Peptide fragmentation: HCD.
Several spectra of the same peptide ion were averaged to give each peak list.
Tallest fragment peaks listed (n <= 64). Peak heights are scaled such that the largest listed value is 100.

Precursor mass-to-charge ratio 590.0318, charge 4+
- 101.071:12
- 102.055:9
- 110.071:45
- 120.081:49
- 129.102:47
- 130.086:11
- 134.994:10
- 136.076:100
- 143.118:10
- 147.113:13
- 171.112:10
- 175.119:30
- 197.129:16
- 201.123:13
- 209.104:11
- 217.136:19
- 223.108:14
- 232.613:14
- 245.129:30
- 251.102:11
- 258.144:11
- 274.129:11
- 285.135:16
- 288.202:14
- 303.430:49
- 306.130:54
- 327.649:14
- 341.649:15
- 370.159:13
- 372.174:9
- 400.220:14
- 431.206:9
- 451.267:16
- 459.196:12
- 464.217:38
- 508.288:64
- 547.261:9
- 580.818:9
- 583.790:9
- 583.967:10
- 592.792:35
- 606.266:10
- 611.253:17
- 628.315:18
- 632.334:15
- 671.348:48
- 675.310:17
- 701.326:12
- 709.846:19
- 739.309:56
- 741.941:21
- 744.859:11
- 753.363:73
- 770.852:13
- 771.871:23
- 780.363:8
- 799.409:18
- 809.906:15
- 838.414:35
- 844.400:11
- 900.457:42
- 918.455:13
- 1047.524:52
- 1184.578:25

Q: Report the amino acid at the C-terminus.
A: Arginine, R.

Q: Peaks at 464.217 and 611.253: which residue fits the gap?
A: The residue matching the gap of 147.036 is methionine (M) with oxidation, residue mass 147.035.

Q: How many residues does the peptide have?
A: 20 residues long.

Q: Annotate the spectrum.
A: y1 +R 175.119 | y2 +L 288.202 | y3 +Y 451.267 | y4 +G 508.288 | y5 +Y 671.348 | y6 +Q 799.409 | y7 +T 900.457 | y8 +F 1047.524 | y9 +H 1184.578 | y9++ 592.792 | y10++ +A 628.315 | y11++ +Y 709.846 | y12++ +S 753.363 | y13++ +L 809.906 | y14++ +G 838.414 | b4 464.217 | b4++ 232.613 | b5 +M[Oxidation] 611.253 | b5++ 306.130 | b6++ +A 341.649 | b7 +G 739.309 | b7++ 370.159 | y9-H2O++ 583.790 | y11-NH3++ 701.326 | b4-CH4SO 400.220 | b5-CH4SO 547.261 | b7-CH4SO 675.310 | b14-H2O++ 770.852 | GL-CO internal 143.118 | GL internal 171.112 | LS internal 201.123 | AH internal 209.104 | SY-CO internal 223.108 | SY internal 251.102 | GLS internal 258.144 | HF internal 285.135 | SYAH internal 459.196 | Imm-Q 101.071 | Imm-H 110.071 | Imm-F 120.081 | Imm-Y 136.076

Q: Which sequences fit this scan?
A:
1) KSTM[Oxidation]M[Oxidation]AGLSYAHFTQYGYLR, probability 0.99